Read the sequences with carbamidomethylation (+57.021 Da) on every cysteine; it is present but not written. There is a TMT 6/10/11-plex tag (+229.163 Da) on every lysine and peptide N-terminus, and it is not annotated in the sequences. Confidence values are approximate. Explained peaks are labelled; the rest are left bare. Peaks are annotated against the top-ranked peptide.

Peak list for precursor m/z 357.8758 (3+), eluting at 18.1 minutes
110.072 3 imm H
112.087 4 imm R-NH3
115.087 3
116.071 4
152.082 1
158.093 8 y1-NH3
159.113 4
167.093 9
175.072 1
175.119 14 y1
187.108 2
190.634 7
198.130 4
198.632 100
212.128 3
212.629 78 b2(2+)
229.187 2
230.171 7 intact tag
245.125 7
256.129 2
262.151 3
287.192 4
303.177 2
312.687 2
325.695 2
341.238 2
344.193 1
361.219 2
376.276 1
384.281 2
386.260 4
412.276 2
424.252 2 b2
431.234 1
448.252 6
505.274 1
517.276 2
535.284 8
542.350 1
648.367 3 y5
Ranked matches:
* HGLRGM(+15.99)R: 0.45
* SLHGTATR: 0.15

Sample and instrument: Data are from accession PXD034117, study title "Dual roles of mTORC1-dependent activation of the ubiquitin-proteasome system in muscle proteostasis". The specimen is from Mus musculus. Enzyme used for proteolysis: trypsin. Run on Q Exactive HF.